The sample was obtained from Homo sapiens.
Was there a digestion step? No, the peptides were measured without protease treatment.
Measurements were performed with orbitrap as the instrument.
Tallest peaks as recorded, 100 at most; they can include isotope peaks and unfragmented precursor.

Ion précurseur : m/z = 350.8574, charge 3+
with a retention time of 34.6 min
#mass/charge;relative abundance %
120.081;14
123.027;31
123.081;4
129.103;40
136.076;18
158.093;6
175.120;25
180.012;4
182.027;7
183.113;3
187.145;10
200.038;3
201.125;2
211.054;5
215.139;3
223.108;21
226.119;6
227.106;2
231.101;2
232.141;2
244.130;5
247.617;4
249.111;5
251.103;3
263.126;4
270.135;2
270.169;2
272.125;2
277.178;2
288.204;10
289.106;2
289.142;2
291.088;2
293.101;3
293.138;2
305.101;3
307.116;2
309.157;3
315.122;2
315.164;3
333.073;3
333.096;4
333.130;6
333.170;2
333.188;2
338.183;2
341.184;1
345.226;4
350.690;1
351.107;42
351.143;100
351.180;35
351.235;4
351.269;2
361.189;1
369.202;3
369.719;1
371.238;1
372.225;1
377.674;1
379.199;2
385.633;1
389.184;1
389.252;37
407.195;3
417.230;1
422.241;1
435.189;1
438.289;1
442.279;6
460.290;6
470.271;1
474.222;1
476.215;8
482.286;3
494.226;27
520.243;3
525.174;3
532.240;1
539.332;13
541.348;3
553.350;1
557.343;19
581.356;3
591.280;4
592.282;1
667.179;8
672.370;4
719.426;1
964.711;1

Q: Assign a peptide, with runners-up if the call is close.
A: SYKDPATLR
Assignment confidence: firm

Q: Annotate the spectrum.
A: 136.076 = Y immonium; 158.093 = y(1)-NH3; 175.120 = y(1); 187.145 = int TL-CO; 215.139 = int TL; 223.108 = a(2); 244.130 = int KD; 247.617 = b(4)++; 251.103 = b(2); 270.169 = y(5)-H2O++; 288.204 = y(2); 341.184 = int KDP; 361.189 = b(3)-H2O; 371.238 = y(3)-H2O; 372.225 = y(3)-NH3; 379.199 = b(3); 389.252 = y(3); 407.195 = int YKD; 442.279 = y(4)-H2O; 460.290 = y(4); 476.215 = b(4)-H2O; 494.226 = b(4); 539.332 = y(5)-H2O; 557.343 = y(5); 591.280 = b(5); 592.282 = b(5) iso1; 672.370 = y(6)

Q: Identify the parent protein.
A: Hypermethylated in cancer 1 protein (HIC1, Q14526), residues 515 to 523.